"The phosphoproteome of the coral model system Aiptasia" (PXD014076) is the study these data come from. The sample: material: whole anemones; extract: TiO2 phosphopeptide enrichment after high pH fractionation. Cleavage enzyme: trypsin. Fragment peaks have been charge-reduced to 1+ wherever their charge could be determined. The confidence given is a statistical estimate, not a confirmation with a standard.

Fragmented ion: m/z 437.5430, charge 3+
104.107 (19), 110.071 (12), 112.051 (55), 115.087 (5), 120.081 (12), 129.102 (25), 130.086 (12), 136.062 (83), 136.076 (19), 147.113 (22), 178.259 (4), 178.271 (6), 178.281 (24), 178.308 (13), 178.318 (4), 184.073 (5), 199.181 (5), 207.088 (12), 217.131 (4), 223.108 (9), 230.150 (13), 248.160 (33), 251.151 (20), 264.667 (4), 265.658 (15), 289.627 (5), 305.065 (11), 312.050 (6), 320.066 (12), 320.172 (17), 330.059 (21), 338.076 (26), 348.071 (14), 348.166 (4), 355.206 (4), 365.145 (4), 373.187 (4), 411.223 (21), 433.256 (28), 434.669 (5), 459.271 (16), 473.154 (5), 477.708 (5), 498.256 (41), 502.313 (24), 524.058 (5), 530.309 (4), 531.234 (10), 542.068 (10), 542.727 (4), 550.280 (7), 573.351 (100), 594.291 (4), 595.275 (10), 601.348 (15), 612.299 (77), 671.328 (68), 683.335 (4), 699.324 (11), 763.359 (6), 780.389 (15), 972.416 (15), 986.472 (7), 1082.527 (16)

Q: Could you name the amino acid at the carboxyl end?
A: K, that is, lysine.

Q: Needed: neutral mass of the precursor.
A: Computed: 1309.607 Da. Method: (m/z − 1.00728) × 3.

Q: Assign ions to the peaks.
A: y1 at 147.113, y2 at 248.160, y3 at 411.223, y4 at 498.256, y5 at 612.299, y6 at 683.335, y7 at 780.389, y9²⁺ at 542.727, b4 at 531.234, b6 at 699.324, y1-H2O at 129.102, y1-NH3 at 130.086, y2-H2O at 230.150, y5-H2O at 594.291, y5-NH3 at 595.275, y7-NH3 at 763.359, y9-H3PO4 at 986.472, y10-H3PO4²⁺ at 550.280, b4-H3PO4 at 433.256, b4-H3PO4²⁺ at 217.131, b5-H3PO4 at 530.309, b5-H3PO4²⁺ at 265.658, b6-H3PO4 at 601.348, a2 at 199.181, a6 at 671.328, internal-NSY at 365.145, internal-HS(+79.97)PA at 473.154, immonium H at 110.071, immonium Y at 136.076

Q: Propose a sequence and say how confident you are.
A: LLHS(+79.97)PANSYTK, probability 99%